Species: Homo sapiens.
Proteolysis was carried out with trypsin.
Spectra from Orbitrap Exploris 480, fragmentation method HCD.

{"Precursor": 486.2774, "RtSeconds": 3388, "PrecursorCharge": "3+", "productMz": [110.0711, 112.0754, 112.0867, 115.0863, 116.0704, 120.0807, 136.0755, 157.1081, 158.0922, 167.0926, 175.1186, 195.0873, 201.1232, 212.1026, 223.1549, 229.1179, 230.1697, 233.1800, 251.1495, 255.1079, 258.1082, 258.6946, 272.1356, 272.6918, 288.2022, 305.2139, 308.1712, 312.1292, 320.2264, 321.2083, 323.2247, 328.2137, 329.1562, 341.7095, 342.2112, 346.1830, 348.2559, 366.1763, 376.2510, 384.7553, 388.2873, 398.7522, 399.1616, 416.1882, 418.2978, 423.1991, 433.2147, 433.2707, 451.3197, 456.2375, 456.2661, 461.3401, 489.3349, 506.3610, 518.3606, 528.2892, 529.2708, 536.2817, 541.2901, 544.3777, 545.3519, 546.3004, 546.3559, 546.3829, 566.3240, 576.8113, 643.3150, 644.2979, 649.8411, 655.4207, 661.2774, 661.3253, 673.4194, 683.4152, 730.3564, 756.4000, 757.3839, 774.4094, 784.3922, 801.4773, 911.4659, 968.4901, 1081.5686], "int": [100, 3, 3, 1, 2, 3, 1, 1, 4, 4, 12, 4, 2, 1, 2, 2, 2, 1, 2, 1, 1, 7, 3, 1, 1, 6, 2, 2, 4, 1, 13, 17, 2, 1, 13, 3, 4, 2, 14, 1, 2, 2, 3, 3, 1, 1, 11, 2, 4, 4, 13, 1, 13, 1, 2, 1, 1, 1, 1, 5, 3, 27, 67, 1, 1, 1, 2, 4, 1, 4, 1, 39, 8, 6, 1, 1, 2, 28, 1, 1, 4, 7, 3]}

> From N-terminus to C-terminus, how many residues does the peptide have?
11 residues.

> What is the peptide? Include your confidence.
1) (tmtpro)-ALGHLDLSGNR: 0.99

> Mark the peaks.
110.0711: imm(H)
112.0867: imm(R-NH3)
157.1081: y(1)-H2O
158.0922: y(1)-NH3
167.0926: GH-CO internal
175.1186: y(1)
195.0873: GH internal
201.1232: LS internal
223.1549: HL-CO internal
229.1179: LD internal
251.1495: HL internal
272.1356: y(2)-NH3
305.2139: tag ion
308.1712: LGH internal
329.1562: y(3)-NH3
342.2112: b(4)++
346.1830: y(3)
348.2559: a(1)
366.1763: HLD internal
376.2510: b(1)
398.7522: b(5)++
416.1882: y(4)-NH3
423.1991: GHLD internal
433.2147: y(4)
456.2375: y(8)++
456.2661: b(6)++
461.3401: a(2)
489.3349: b(2)
518.3606: a(3)
528.2892: y(5)-H2O
529.2708: y(5)-NH3
541.2901: y(10)++
546.3004: y(5)
546.3559: b(3)
643.3150: y(6)-H2O
644.2979: y(6)-NH3
655.4207: a(4)
661.3253: y(6)
683.4152: b(4)
756.4000: y(7)-H2O
757.3839: y(7)-NH3
774.4094: y(7)
911.4659: y(8)
968.4901: y(9)
1081.5686: y(10)

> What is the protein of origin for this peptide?
Leucine-rich alpha-2-glycoprotein (LRG1, P02750), residues 165 to 175.

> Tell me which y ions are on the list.
y1, y3, y4, y5, y6, y7, y8, y9 and y10.